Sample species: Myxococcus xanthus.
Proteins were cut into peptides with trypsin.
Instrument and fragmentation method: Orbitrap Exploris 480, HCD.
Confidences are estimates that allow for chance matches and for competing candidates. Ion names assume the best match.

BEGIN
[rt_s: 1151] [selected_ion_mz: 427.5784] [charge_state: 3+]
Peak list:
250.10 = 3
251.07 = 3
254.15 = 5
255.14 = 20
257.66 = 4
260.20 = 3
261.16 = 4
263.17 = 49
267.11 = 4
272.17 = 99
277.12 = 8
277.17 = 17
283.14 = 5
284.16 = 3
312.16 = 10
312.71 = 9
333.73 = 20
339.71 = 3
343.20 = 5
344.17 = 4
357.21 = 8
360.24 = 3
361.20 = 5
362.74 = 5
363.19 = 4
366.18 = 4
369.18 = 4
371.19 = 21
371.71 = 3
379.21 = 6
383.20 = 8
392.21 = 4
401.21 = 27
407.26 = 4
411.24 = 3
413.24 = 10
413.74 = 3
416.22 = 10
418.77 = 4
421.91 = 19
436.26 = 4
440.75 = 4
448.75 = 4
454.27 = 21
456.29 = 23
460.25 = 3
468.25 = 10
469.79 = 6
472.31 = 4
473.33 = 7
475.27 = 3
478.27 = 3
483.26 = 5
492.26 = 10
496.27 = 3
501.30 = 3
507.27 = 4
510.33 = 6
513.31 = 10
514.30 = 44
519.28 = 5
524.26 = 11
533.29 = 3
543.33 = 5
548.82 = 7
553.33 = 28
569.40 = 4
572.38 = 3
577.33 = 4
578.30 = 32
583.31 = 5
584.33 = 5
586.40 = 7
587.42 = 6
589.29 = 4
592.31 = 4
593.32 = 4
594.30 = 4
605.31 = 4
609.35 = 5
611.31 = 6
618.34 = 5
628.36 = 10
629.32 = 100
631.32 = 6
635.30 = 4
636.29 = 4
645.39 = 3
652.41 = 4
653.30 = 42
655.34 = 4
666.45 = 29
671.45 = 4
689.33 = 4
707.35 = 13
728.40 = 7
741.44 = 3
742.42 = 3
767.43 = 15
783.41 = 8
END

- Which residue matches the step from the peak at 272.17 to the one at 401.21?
  Between the peaks lies a gap of 129.04, matching glutamate (E), for which the residue mass is 129.04.

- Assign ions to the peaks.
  {"272.17": "y2", "401.21": "y3", "514.30": "y4", "257.66": "y4(2+)", "629.32": "y5", "728.40": "y6", "357.21": "b3", "456.29": "b4", "553.33": "b5", "277.17": "b5(2+)", "652.41": "b6", "767.43": "b7", "255.14": "y2-NH3", "383.20": "y3-H2O", "611.31": "y5-H2O", "496.27": "b9-H2O(2+)", "421.91": "precursor-NH3(3+)", "312.16": "DVP internal"}

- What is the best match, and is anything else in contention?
  #1 LKDVPVDIEPR [0.99]